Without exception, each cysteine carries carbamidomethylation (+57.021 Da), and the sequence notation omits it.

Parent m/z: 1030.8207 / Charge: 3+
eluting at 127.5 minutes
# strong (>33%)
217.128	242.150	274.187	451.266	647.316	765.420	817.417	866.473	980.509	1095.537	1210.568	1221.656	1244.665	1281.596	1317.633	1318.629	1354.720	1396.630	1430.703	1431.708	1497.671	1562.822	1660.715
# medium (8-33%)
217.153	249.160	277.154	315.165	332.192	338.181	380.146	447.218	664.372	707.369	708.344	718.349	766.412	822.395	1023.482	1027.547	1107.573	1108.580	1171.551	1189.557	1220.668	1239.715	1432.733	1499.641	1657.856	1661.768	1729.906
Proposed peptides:
  LQMDLLGHDFFIYTDAN[+0.9840]DNTTNVLYR (99%)
PTMs: deamidation on N17
Chemical formula: C138H204N34O45S
Error: -1.2 ppm
Matched intensity: 59%
Bonds covered: 15 of 25
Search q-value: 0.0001
Source protein: Ribosome hibernation promoting factor (raiA, A0AAX1K1E3)
Taxon: Streptococcus mutans
Neutral mass: 3089.440 Da
Order not shown by the fragments: L1-Q2, M3-D9, N22-V23, Y25-R26
Ion assignments:
242.150  b2
249.160  internal IY-CO
277.154  internal IY
315.165  internal TNV
338.181  y2
380.146  internal YTD
451.266  y3
664.372  y5
765.420  y6
866.473  y7
980.509  y8
1023.482  b9
1095.537  y9
1210.568  y10
1281.596  y11
1317.633  b11
1318.629  b11 iso1
1396.630  y12
1430.703  b12
1431.708  b12 iso1
1497.671  y13
1660.715  y14

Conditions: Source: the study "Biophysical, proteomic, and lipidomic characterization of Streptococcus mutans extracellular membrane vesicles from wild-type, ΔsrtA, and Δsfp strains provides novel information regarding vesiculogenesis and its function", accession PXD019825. Material from Streptococcus mutans serotype C was analysed. Recorded for this sample: material: cytoplasmic membrane; medium: Terleckyj defined medium; genotype: sfp deletion. The peptides result from digestion with trypsin. Run on Q Exactive HF.